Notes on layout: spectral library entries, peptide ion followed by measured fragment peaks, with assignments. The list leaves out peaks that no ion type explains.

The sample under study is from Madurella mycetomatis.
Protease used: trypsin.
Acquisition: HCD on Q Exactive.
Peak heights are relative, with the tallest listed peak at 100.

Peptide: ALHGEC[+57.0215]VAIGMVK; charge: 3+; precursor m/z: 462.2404
147.113 63 y1
157.134 69 a2
185.129 26 b2
242.149 44 int AIG
246.181 59 y2
302.153 35 int IGM
304.176 34 b3-H2O
306.119 19 int HGE-H2O
322.185 53 b3
324.129 25 int HGE
377.223 17 y3
379.210 21 b4
434.245 100 y4
484.160 19 int HGEC[+57.0215]
508.252 53 b5
547.325 65 y5
618.366 40 y6
640.286 23 a6
668.282 69 b6
739.356 22 a7
767.350 26 b7
Match probability: 0.99

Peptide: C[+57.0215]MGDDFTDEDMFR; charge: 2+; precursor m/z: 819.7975
158.092 14 y1-NH3
175.119 64 y1
264.083 58 a2
292.078 23 b2
305.161 21 y2-NH3
322.187 13 y2
349.100 21 b3
360.103 12 int DED
453.228 100 y3
461.154 17 int TDED
568.253 36 y4
697.296 81 y5
812.327 37 y6
913.368 64 y7
1060.439 87 y8
1175.469 51 y9
1290.502 19 y10
1347.513 90 y11
Match probability: 0.99

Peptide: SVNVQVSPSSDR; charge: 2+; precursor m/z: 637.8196
157.097 6 int SP-CO
159.113 96 a2
169.097 12 b2-H2O
175.119 58 y1
185.093 7 int SP
186.124 53 int VN-CO
187.108 57 b2
200.140 8 int VQ-CO
214.119 24 int VN
228.134 18 int VQ
273.154 5 a3
283.139 9 b3-H2O
301.151 71 b3
315.167 7 int QVS
342.177 22 int NVQ
372.225 9 a4
400.218 21 b4
447.185 8 y4-NH3
544.235 18 y5-NH3
561.261 53 y5
631.264 9 y6-NH3
648.295 94 y6
747.362 100 y7
857.416 14 y8-H2O
858.395 37 y8-NH3
875.419 100 y8
974.490 37 y9
1088.533 24 y10
Match probability: 0.99

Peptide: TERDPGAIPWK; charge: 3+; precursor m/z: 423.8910
147.113 16 y1
155.081 4 int PG
159.092 29 imm(W)
203.102 8 a2
213.087 4 b2-H2O
215.626 10 y3++
226.118 9 int PGA
231.097 8 b2
242.611 5 b4-H2O++
251.616 14 b4++
256.144 67 int PW-CO
272.135 9 int RD
284.139 73 int PW
286.149 5 int ER
315.181 6 y2-H2O
316.165 16 y2-NH3
319.648 5 b6-H2O++
333.192 55 y2
387.202 14 b3
401.177 18 int ERD
426.209 5 int RDPG
430.244 100 y3
484.214 13 b4-H2O
502.225 60 b4
543.331 5 y4
628.302 10 a6
638.290 8 b6-H2O
656.300 46 b6
671.386 4 y6
699.342 83 a7
709.322 7 b7-H2O
727.336 68 b7
Match probability: 0.99

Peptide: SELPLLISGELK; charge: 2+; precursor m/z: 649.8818
147.112 14 y1
189.087 75 a2
217.082 100 b2
240.134 8 int ISG-H2O
258.145 6 int ISG
260.196 20 y2
274.103 23 int SGE
300.156 18 int GEL
314.208 7 int LIS
324.228 48 int LPL
330.162 6 b3
387.188 18 int ISGE
446.261 18 y4
533.293 54 y5
646.381 46 y6
759.464 42 y7
872.548 28 y8
969.597 57 y9
Match probability: 0.99